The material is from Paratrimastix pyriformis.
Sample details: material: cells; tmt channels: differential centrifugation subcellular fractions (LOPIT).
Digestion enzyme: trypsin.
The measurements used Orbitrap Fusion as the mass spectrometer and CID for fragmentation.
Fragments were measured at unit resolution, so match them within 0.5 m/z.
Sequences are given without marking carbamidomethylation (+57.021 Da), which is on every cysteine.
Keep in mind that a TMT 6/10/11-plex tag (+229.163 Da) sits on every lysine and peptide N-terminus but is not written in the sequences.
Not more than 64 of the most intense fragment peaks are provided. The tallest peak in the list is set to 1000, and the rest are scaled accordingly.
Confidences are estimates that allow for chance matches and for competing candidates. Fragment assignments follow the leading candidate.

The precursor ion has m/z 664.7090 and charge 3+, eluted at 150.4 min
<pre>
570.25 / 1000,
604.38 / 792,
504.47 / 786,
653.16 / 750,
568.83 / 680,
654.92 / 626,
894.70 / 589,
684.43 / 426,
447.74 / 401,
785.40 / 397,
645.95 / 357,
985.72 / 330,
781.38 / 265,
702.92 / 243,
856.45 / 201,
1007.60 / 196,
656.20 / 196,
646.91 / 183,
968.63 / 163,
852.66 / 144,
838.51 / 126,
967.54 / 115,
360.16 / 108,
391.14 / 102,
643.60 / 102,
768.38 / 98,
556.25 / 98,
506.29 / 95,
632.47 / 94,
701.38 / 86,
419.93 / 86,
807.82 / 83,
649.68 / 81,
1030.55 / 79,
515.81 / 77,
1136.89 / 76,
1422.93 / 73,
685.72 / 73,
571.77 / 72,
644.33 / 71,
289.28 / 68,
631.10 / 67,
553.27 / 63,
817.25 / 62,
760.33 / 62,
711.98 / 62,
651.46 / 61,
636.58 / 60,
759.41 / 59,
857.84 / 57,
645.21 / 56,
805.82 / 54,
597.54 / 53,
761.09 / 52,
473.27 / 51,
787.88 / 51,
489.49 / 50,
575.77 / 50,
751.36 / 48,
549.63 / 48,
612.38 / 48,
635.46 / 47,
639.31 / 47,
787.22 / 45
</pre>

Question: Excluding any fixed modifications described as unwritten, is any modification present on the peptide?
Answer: No, none to report.

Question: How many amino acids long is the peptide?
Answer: The peptide is 15 residues long.

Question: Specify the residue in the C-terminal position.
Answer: R, that is, arginine.

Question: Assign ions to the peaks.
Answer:
289.28 y2 +NR
360.16 y3 +A
473.27 y4 +I
570.25 y5 +P
684.43 y6 +N
785.40 y7 +T
856.45 y8 +A
985.72 y9 +E
506.29 b2 +IY
653.16 b3 +F
781.38 b4 +Q
391.14 b4^2+
894.70 b5 +L
447.74 b5^2+
1007.60 b6 +L
504.47 b6^2+
568.83 b7^2+ +E
604.38 b8^2+ +A
654.92 b9^2+ +T
1422.93 b10 +N
711.98 b10^2+
760.33 b11^2+ +P
852.66 b13^2+ +IA
553.27 y5-NH3
768.38 y7-NH3
838.51 y8-H2O
419.93 y8-H2O^2+
967.54 y9-H2O
635.46 b3-H2O
645.95 b9-H2O^2+
702.92 b10-H2O^2+
751.36 b11-H2O^2+
807.82 b12-H2O^2+

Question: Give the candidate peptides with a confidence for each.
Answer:
1. IYFQLLEATNPIANR, probability 99%

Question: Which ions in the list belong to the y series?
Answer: y2, y3, y4, y5, y6, y7, y8 and y9.

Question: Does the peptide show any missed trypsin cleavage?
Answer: None were missed.